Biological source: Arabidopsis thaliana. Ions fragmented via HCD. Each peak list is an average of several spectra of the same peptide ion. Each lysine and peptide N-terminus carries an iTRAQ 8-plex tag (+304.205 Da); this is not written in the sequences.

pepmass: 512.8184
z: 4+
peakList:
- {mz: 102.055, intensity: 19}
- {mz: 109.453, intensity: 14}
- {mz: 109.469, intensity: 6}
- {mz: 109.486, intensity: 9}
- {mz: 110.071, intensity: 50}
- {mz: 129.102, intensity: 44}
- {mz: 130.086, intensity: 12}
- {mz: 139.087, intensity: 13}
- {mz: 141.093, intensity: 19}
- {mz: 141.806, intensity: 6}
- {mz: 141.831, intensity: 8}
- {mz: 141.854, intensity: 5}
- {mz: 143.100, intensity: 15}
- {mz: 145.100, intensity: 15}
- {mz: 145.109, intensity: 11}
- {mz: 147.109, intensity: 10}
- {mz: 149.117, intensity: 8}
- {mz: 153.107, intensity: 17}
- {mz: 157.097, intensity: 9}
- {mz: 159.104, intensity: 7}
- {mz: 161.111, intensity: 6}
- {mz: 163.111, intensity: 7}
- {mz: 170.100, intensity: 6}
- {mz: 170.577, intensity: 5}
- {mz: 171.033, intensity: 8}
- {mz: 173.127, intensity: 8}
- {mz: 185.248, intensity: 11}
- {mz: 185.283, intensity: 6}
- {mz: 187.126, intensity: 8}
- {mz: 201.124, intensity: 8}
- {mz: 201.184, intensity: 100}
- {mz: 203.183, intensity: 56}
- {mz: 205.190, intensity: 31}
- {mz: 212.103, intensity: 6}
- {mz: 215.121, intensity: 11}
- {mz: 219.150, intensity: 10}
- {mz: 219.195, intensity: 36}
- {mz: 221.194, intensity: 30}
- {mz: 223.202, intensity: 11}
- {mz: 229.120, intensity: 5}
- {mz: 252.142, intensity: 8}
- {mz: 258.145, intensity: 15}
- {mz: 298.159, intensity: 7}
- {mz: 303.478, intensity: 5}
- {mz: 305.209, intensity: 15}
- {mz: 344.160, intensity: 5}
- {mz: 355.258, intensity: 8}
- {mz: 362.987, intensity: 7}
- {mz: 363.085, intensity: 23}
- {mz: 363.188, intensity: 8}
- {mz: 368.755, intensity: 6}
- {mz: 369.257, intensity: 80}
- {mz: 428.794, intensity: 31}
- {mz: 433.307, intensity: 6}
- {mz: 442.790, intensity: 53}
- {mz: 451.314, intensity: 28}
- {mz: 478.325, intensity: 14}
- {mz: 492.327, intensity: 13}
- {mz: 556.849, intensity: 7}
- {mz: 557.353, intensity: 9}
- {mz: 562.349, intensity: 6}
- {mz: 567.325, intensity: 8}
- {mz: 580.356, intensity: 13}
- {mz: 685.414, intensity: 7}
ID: KFVESLGVEK (prob. 99%)
Modified residues: only the fixed ones | Chemical formula: C73[13C]21H158N21[15N]3O25 | Order not fixed by the main ion series: S5-G7
Identified fragments: 102.06 (imm. E), 305.21 (tag ion), 369.26 (b(1)²⁺), 433.31 (y(1)-H2O), 442.79 (b(2)²⁺), 451.31 (y(1)), 492.33 (b(3)²⁺), 556.85 (b(4)²⁺), 557.35 (b(4)²⁺ isotope), 562.35 (y(2)-H2O), 580.36 (y(2)), 685.41 (b(7)²⁺)